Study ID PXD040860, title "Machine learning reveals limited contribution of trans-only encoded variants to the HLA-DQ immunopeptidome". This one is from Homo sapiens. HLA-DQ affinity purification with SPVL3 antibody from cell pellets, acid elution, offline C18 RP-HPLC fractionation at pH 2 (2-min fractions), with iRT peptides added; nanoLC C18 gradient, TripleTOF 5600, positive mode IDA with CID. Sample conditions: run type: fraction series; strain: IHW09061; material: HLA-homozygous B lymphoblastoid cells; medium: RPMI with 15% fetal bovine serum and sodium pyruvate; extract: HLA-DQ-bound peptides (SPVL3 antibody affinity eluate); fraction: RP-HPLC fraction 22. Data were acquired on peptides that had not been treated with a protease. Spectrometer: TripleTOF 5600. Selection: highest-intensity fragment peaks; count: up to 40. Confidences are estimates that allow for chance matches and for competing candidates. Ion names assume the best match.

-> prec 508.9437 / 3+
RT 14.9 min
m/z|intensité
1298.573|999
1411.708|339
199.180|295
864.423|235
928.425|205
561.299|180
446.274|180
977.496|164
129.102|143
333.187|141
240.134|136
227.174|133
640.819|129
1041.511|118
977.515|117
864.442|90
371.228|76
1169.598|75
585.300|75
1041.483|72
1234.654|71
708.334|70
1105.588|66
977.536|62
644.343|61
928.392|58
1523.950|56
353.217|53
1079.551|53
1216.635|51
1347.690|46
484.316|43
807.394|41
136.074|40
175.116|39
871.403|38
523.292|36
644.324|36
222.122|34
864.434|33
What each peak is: [(175.12, "y1 +R"), (333.19, "y3 +AS"), (446.27, "y4 +L"), (561.30, "y5 +D"), (708.33, "y6 +M[+15.9949]"), (871.40, "y7 +Y"), (928.43, "y8 +G"), (1041.51, "y9 +L"), (1169.60, "y10 +K"), (585.30, "y10^2"), (1411.71, "y12 +LE"), (227.17, "b2 +LL"), (484.32, "b4 +EK"), (1079.55, "b9"), (644.34, "y6-CH4SO"), (807.39, "y7-CH4SO"), (864.42, "y8-CH4SO"), (977.50, "y9-CH4SO"), (1105.59, "y10-CH4SO"), (1234.65, "y11-CH4SO"), (640.82, "y11-H2O^2"), (199.18, "a2"), (353.22, "int. LEK-H2O"), (371.23, "int. LEK"), (136.07, "Y immonium")]
Suggested sequence: LLEKLGYM[+15.9949]DLASR (prob. 99%)
Precursor mass error: +4.9 ppm; Explained intensity: 60%; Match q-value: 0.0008; Organism: Homo sapiens; Observed mass: 1523.809 Da; Order taken from the database: A11-S12